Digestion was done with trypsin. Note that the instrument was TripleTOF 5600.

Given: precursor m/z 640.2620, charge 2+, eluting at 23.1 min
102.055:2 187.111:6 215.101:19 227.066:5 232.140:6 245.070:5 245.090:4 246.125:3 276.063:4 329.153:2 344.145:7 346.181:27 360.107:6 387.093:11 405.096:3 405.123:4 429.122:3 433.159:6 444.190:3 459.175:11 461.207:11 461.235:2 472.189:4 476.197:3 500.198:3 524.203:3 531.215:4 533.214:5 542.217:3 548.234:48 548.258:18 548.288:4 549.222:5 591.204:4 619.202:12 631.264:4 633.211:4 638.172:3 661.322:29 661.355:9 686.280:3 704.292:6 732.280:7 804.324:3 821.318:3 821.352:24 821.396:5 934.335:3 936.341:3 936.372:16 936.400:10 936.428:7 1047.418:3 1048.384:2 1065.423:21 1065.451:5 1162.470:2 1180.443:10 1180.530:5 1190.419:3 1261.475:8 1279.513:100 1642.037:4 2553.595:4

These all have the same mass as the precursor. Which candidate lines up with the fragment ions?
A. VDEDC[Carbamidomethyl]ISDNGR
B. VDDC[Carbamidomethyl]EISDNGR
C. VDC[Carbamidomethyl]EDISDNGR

Which one? A, VDEDC[Carbamidomethyl]ISDNGR.

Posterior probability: 99%
Fragment annotation: 1279.513 = precursor, 548.234 = y5, 661.322 = y6, 346.181 = y3, 821.352 = y7, 1065.423 = y9, 215.101 = b2, 936.372 = y8, 619.202 = b5, 461.207 = y4, 459.175 = b4, 1180.443 = y10, 344.145 = b3, 732.280 = b6, 232.140 = y2, 187.111 = a2, 704.292 = a6, 533.214 = y9²⁺, 631.264 = precursor-H2O²⁺, 591.204 = a5, 276.063 = internal DC[Carbamidomethyl], 531.215 = y5-NH3, 1047.418 = y9-H2O, 804.324 = y7-NH3, 934.335 = b8, 524.203 = y9-H2O²⁺, 1048.384 = b9, 102.055 = E immonium, 329.153 = y3-NH3